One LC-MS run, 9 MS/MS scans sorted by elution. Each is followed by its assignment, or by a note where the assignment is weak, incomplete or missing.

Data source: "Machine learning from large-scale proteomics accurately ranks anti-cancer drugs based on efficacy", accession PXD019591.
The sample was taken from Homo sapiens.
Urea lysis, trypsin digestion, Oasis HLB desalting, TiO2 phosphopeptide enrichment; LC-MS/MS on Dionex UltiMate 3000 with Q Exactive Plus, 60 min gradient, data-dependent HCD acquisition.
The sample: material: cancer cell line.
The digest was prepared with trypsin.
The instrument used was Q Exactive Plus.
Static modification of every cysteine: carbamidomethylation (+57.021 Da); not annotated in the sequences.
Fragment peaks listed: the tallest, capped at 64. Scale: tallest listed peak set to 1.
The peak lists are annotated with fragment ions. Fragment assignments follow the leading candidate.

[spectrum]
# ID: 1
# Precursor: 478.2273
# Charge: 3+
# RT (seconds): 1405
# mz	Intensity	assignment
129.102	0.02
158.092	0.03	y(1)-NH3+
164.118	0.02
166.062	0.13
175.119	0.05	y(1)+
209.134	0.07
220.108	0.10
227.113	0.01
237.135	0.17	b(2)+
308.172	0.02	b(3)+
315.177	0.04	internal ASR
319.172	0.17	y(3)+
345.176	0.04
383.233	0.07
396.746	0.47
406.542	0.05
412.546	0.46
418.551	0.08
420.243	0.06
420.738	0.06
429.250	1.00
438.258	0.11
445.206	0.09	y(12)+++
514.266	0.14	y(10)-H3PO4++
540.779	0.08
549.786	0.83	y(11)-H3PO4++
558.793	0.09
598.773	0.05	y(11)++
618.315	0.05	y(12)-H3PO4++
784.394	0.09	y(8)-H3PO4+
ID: VHASRPAS[+79.9663]LDSGR, 85% or VHAS[+79.9663]RPASLDSGR, 10%
Positional isomers that this scan does not fully resolve.
Protein match: Girdin (CCDC88A, Q3V6T2)
Species: Homo sapiens

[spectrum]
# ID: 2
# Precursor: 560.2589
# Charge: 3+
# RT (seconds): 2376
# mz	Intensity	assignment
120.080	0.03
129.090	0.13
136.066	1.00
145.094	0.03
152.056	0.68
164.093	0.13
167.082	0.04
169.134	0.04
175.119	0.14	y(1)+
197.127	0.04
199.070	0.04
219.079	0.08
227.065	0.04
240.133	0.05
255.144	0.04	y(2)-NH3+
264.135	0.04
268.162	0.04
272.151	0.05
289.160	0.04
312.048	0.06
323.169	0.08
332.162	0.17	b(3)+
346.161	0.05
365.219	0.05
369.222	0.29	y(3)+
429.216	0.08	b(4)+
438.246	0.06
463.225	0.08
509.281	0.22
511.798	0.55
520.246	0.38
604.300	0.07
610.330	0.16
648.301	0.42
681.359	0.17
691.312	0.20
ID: LSMPTQQASGQT[+79.9663]PPR, 60% or LSMPTQQAS[+79.9663]GQTPPR, 30%
Positional isomers that this scan does not fully resolve.
Protein match: ETS-related transcription factor Elf-2 (ELF2, Q15723)
Species: Homo sapiens

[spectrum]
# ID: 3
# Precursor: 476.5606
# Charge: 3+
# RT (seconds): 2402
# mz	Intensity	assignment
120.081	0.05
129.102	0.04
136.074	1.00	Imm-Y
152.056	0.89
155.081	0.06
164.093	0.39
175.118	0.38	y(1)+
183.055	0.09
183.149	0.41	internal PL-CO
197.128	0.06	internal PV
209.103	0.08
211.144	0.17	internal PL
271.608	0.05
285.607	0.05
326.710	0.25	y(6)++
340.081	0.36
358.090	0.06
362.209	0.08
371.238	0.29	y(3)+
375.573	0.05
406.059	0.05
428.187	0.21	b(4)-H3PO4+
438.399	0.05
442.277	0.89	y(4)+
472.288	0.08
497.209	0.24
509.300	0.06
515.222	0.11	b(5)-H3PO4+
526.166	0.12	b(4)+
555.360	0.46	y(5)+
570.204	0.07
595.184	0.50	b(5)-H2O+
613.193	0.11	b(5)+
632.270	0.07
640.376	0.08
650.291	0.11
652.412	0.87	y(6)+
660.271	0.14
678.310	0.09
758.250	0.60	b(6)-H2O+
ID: RS[+79.9663]SDSYPLAPVR, 60% or RSS[+79.9663]DSYPLAPVR, 35%
Positional isomers that this scan does not fully resolve.
Protein match: Rho GTPase-activating protein 29 (ARHGAP29, Q52LW3)
Species: Homo sapiens

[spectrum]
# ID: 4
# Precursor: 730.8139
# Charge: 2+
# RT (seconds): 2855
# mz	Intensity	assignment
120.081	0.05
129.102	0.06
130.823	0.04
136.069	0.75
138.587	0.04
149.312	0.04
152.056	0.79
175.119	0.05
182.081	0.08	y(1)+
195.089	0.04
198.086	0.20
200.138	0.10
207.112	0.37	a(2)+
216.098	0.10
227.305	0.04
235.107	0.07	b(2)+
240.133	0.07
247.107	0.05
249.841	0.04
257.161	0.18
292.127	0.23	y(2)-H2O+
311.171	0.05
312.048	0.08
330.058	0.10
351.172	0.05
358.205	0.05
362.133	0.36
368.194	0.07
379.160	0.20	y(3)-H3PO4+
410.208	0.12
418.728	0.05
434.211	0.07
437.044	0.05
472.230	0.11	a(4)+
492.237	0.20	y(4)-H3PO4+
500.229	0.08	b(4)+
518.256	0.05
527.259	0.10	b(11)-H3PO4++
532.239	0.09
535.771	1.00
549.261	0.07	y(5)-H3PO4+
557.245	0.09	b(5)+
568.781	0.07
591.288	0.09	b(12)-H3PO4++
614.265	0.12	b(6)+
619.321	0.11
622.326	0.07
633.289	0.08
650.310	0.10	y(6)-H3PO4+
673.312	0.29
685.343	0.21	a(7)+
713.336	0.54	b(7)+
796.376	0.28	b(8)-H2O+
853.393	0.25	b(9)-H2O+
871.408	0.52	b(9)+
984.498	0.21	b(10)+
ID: AYQHGGVTGLS[+79.9663]QY, 99%
Protein match: Regulator of nonsense transcripts 1 (UPF1, Q92900)
Species: Homo sapiens

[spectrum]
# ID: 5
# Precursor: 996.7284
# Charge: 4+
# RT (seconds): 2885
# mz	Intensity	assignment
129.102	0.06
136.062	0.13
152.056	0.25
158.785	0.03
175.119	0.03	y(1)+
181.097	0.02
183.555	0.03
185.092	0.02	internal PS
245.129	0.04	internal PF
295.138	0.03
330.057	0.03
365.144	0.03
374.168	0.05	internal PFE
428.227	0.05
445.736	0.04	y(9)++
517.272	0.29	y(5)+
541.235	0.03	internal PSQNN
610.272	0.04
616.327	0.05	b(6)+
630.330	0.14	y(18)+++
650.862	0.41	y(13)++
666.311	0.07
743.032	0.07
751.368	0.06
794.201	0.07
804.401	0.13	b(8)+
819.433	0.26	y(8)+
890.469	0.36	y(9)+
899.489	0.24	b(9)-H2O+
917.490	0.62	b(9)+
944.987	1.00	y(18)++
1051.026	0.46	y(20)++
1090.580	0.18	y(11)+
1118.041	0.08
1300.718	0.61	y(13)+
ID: KTAESVTSLPSQNNGTTS[+79.9663]PDPFESQPLTVASSKPSSAR, 55% or KTAESVTSLPS[+79.9663]QNNGTTSPDPFESQPLTVASSKPSSAR, 15% or KTAESVTSLPSQNNGT[+79.9663]TSPDPFESQPLTVASSKPSSAR, 10% or KTAESVTSLPSQNNGTT[+79.9663]SPDPFESQPLTVASSKPSSAR, 5%
Positional isomers that this scan does not fully resolve.
Protein match: Epsin-2 (EPN2, O95208)
Species: Homo sapiens

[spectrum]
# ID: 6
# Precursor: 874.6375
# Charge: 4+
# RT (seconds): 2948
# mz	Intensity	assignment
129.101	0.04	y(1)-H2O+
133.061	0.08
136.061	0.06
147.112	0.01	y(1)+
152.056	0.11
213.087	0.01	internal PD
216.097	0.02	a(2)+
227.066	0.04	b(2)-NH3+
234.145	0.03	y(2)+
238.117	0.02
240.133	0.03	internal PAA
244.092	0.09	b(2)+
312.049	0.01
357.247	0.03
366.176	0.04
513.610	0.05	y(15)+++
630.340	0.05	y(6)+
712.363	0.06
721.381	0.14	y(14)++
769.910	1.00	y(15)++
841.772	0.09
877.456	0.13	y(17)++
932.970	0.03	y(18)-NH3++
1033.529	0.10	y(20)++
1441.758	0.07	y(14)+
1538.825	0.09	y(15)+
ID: DQPDGSSLS[+79.9663]PAQS[+79.9663]PSQSQPPAASSLREPGLESK, 45% or DQPDGS[+79.9663]SLSPAQS[+79.9663]PSQSQPPAASSLREPGLESK, 10% or DQPDGSS[+79.9663]LSPAQS[+79.9663]PSQSQPPAASSLREPGLESK, 10% or DQPDGS[+79.9663]SLS[+79.9663]PAQSPSQSQPPAASSLREPGLESK, 10%
Positional isomers that this scan does not fully resolve.

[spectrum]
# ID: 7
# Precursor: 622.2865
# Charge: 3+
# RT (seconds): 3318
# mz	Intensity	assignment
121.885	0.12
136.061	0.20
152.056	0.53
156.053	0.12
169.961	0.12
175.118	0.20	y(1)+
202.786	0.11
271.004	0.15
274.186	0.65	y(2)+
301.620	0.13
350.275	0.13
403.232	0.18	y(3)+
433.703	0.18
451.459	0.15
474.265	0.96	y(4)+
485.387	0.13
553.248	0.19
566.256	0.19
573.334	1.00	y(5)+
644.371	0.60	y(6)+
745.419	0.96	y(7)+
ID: KS[+79.9663]SSLES[+79.9663]LQTAVAEVR, 25% or KSSS[+79.9663]LES[+79.9663]LQTAVAEVR, 20% or KSS[+79.9663]SLES[+79.9663]LQTAVAEVR, 15% or KS[+79.9663]SS[+79.9663]LESLQTAVAEVR, 10%
Positional isomers that this scan does not fully resolve.

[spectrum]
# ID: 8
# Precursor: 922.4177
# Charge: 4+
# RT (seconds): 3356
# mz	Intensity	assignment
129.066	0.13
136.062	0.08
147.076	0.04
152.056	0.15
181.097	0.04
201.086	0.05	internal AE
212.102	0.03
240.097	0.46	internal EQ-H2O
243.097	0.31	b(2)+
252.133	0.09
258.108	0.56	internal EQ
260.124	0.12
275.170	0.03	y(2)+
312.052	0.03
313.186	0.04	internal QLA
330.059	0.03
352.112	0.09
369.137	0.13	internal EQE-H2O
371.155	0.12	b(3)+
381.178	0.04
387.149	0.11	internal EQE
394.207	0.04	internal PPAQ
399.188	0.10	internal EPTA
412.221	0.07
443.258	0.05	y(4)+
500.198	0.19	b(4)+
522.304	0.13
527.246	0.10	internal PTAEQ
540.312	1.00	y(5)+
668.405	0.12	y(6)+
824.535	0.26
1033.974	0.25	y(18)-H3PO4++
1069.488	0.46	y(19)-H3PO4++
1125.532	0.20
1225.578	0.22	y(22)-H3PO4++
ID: [+42.0106]-AEQEPTAEQLAQIAAENEEDEHS[+79.9663]VNYKPPAQK, 90%
Protein match: Rho GDP-dissociation inhibitor 1 (ARHGDIA, P52565)
Species: Homo sapiens

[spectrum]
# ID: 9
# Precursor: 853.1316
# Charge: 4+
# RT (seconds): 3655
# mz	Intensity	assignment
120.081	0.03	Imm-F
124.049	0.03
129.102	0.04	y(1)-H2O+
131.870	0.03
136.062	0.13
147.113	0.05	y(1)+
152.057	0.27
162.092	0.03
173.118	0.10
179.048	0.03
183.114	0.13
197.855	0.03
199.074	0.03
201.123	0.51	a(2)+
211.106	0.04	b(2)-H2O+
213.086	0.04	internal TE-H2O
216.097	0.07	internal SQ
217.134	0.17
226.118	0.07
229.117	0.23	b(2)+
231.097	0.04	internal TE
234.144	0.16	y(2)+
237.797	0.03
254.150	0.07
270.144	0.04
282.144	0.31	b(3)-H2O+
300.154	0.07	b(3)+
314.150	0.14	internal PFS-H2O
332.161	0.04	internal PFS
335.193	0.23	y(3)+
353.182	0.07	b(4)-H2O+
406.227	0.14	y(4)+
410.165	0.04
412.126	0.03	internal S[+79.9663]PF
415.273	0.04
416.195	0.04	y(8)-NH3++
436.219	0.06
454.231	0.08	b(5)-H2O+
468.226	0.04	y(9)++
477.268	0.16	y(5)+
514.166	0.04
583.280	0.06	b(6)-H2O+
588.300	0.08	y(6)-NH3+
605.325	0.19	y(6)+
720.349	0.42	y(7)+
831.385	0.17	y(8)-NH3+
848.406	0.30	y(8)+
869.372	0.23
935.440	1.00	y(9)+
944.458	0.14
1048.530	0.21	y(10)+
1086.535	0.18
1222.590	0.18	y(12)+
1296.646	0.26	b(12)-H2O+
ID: EVAATEEDVTRLPS[+79.9663]PTS[+79.9663]PFSSLSQDQAATSK, 40% or EVAATEEDVT[+79.9663]RLPSPTS[+79.9663]PFSSLSQDQAATSK, 10% or EVAATEEDVT[+79.9663]RLPS[+79.9663]PTSPFSSLSQDQAATSK, 10% or EVAATEEDVTRLPS[+79.9663]PT[+79.9663]SPFSSLSQDQAATSK, 5%
Positional isomers that this scan does not fully resolve.